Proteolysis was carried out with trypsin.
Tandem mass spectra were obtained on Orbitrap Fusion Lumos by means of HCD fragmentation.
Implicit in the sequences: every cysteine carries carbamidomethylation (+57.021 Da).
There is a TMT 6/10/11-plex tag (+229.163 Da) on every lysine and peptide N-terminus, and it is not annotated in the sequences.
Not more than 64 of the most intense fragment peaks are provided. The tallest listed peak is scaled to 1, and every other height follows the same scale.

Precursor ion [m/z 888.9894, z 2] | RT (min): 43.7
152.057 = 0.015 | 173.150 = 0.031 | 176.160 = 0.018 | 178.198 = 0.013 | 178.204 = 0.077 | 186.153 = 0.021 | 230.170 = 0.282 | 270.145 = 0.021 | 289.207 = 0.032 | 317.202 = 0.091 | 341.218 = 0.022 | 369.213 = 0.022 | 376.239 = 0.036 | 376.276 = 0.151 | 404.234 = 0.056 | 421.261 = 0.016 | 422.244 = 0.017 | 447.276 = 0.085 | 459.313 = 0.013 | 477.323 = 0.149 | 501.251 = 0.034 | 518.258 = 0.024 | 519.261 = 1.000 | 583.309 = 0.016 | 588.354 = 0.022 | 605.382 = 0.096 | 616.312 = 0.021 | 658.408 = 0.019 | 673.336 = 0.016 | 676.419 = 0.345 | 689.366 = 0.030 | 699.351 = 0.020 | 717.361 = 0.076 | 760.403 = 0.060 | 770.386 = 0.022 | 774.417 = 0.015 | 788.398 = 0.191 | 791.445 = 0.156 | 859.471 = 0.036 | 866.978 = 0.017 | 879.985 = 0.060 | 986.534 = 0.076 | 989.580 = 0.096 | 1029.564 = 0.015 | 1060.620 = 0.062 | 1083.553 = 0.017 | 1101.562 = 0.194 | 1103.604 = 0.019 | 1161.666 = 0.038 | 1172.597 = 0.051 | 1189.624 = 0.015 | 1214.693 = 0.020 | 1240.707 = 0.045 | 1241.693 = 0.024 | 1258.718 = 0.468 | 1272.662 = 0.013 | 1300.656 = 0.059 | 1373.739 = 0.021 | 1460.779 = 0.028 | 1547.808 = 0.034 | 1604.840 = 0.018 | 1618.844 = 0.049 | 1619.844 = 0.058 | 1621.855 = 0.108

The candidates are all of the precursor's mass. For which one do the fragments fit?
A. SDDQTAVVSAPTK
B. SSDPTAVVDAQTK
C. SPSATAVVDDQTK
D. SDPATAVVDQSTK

Answer: B, SSDPTAVVDAQTK.

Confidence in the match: 0.99
Annotated peaks: 519.261 -> b_3 | 1258.718 -> y_10 | 676.419 -> y_4 | 230.170 -> intact tag | 1101.562 -> b_9 | 788.398 -> b_6 | 791.445 -> y_5 | 376.276 -> y_1 | 477.323 -> y_2 | 605.382 -> y_3 | 989.580 -> y_7 | 317.202 -> b_1 | 717.361 -> b_5 | 986.534 -> b_8 | 1060.620 -> y_8 | 879.985 -> p-H2O++ | 760.403 -> a_6 | 1300.656 -> b_11 | 404.234 -> b_2 | 1172.597 -> b_10 | 1240.707 -> y_10-H2O | 1161.666 -> y_9 | 376.239 -> a_2 | 501.251 -> b_3-H2O | 289.207 -> a_1 | 689.366 -> a_5 | 1460.779 -> y_12 | 1241.693 -> y_10-NH3 | 588.354 -> y_3-NH3 | 770.386 -> b_6-H2O | 369.213 -> internal-PTAV | 1373.739 -> y_11 | 270.145 -> internal-PTA | 616.312 -> b_4 | 699.351 -> b_5-H2O | 658.408 -> y_4-H2O | 1083.553 -> b_9-H2O | 583.309 -> internal-PTAVVD | 774.417 -> y_5-NH3 | 1272.662 -> a_11 | 459.313 -> y_2-H2O